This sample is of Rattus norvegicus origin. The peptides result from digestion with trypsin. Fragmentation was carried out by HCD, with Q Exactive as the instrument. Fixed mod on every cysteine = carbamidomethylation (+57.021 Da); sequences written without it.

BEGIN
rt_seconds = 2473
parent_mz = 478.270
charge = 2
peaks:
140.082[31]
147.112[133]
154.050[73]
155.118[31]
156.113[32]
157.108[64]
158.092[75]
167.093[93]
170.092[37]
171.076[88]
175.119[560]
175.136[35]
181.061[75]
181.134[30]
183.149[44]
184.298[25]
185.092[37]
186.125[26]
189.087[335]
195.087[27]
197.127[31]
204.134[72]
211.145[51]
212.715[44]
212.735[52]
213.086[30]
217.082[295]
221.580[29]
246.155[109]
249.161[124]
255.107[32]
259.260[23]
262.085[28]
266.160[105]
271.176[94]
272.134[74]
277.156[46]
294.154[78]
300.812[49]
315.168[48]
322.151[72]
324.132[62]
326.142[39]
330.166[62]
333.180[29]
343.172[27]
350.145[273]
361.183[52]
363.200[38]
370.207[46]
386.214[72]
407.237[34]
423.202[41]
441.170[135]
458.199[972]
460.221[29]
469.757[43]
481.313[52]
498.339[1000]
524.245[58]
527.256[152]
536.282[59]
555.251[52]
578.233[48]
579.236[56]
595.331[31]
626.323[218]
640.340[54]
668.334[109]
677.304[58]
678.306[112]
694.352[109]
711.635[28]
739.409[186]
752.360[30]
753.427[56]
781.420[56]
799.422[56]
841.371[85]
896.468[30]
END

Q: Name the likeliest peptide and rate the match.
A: RDADPILR
Est. probability: 0.99

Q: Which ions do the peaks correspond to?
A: y1-H2O 157.108, y1-NH3 158.092, y1 175.119, int(PI-CO) 183.149, int(DP-CO) 185.092, int(PI) 211.145, int(DP) 213.086, b2-NH3 255.107, y2-NH3 271.176, b2 272.134, b3-NH3 326.142, b3 343.172, b4-NH3 441.170, b4 458.199, parent-NH3++ 469.757, y4-NH3 481.313, y4 498.339, a5 527.256, b5 555.251, a6 640.340, b6 668.334, a7 753.427, b7 781.420, y7 799.422

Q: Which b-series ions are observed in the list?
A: b2, b3, b4, b5, b6 and b7.

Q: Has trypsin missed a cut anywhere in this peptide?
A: 1: after R1.